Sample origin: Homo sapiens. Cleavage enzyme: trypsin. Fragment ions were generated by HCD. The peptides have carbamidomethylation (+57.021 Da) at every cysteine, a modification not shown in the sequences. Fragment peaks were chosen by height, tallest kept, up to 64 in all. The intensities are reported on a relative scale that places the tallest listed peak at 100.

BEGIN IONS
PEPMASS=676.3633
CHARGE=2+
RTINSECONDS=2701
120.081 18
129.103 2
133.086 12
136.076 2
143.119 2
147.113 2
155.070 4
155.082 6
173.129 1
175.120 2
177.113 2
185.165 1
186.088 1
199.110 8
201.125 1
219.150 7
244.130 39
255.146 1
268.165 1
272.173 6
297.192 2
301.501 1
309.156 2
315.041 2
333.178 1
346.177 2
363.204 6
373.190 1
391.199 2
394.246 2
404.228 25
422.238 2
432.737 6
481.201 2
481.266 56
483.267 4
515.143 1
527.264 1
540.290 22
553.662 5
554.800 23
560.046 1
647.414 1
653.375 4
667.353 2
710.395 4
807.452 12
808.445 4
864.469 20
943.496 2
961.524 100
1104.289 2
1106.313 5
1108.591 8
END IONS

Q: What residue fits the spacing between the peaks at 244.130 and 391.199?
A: Observed 147.069, residue mass 147.068, matched to phenylalanine (F).

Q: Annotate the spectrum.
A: 175.12 -> y1, 272.17 -> y2, 483.27 -> y4, 540.29 -> y5, 653.38 -> y6, 710.40 -> y7, 807.45 -> y8, 404.23 -> y8++, 864.47 -> y9, 432.74 -> y9++, 961.52 -> y10, 481.27 -> y10++, 1108.59 -> y11, 554.80 -> y11++, 244.13 -> b3, 391.20 -> b4, 255.15 -> y2-NH3, 373.19 -> b4-H2O, 527.26 -> b6-H2O, 363.20 -> a4, 667.35 -> parent-H2O++, 155.08 -> internal PG, 268.17 -> internal PGL, 309.16 -> internal PNP, 422.24 -> internal PGPGL, 120.08 -> imm(F)

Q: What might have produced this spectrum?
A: {"SGVFPGPGLGPNPR": "very strong"}

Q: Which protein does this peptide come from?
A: Decreased expression in renal and prostate cancer protein (DERPC, P0CG12), residues 226 to 239.

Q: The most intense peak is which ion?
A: The peak at m/z 961.524 is assigned to y10, which represents the last 10 residues (PGPGLGPNPR), charge 1+.